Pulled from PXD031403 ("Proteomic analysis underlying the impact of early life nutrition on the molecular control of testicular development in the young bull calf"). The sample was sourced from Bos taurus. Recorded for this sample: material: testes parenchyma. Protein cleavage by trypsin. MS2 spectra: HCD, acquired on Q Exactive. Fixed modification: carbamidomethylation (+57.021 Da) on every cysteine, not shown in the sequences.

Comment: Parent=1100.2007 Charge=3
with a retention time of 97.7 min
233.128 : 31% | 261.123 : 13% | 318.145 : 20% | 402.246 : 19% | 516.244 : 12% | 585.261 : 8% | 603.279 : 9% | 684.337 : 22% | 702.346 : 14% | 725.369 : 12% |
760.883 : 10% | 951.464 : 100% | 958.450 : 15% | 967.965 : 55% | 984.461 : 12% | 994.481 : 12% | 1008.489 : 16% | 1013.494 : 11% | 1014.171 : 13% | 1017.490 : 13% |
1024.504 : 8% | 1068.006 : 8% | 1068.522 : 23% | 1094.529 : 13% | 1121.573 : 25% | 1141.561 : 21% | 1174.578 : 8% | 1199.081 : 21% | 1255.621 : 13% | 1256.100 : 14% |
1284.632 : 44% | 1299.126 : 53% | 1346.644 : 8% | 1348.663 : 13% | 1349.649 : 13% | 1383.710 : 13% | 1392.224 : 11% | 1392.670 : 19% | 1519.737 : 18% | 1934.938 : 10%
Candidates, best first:
  PYGPTSVSLDFSLPGMEHVYGIPEHADNLR, secure
Modifications: none
Chemical formula: C148H220N38O46S
Theoretical neutral mass: 3297.5765 Da
Backbone bonds with an ion: 17 of 29
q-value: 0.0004
Source protein: Neutral alpha-glucosidase AB (GANAB, F1N6Y1)
Protein positions: 260-289
Protein's organism: Bos taurus
Precursor neutral mass: 3297.580 Da
Order not fixed by the main ion series: P1-Y2, P4-T5, F11-S12, P14-E17, G21-I22, P23-E24, H25-D27, N28-R30
Ions assigned: [(951.464, "y8"), (967.965, "y17(2+)"), (1299.126, "y23(2+)"), (1284.632, "y11"), (233.128, "a2"), (1121.573, "y10"), (684.337, "b7-18"), (1199.081, "y21(2+)"), (1141.561, "y20(2+)"), (318.145, "b3"), (402.246, "y3"), (1519.737, "y28(2+)"), (958.450, "b18(2+)"), (702.346, "b7"), (1348.663, "y24(2+)"), (1017.490, "b10"), (1094.529, "parent-17(3+)"), (1383.710, "y12"), (261.123, "b2"), (1255.621, "y22(2+)"), (516.244, "b5"), (725.369, "y6"), (994.481, "y27(3+)"), (1013.494, "y28(3+)"), (1934.938, "y17"), (760.883, "y13(2+)"), (603.279, "b6"), (1024.504, "y18(2+)"), (1174.578, "b22(2+)"), (585.261, "b6-18")]